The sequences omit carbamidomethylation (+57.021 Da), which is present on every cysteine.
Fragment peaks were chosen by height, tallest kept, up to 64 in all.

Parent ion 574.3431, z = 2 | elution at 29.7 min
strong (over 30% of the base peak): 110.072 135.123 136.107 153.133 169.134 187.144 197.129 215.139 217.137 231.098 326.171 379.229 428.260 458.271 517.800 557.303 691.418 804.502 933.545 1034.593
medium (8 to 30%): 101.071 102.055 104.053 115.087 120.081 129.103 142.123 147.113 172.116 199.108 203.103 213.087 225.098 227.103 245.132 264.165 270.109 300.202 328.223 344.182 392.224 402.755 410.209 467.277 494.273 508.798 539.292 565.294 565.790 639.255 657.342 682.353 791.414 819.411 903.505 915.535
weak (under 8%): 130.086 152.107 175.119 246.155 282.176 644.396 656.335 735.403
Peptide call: ITEIK(+6)EGAFK(+6) - confident, 99%
PTMs: a heavy SILAC label on K5 and a heavy SILAC label on K10
Elemental formula: C40[13C]12H86N12O16
Mass error: +2.5 ppm
Matched intensity: 66%
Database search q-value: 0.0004
Protein match: Decorin (Dcn, P28654)
Position in protein: 88-97
Measured neutral mass: 1146.672 Da
Peak identities: 517.800: y9^2+; 135.123: y1-H2O; 187.144: a2; 197.129: b2-H2O; 153.133: y1; 933.545: y8; 691.418: y6; 804.502: y7; 215.139: b2; 1034.593: y9; 557.303: y5; 326.171: b3-H2O; 458.271: y8-H2O^2+; 136.107: y1-NH3; 231.098: TE internal; 428.260: y4; 120.081: F immonium; 539.292: y5-H2O; 344.182: b3; 203.103: TE-CO internal; 300.202: y2; 402.755: y7^2+; 102.055: E immonium; 392.224: K(+6)EGA internal; 915.535: y8-H2O; 213.087: TE-H2O internal; 508.798: y9-H2O^2+; 467.277: y8^2+; 264.165: K(+6)E internal; 246.155: K(+6)E-H2O internal

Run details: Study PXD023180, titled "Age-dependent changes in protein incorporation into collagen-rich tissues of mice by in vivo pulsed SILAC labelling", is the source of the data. The analysed material came from Mus musculus. Conditions of this sample: treatment: pulsed SILAC heavy lysine diet. The digesting enzyme was trypsin. Fragmentation technique: HCD.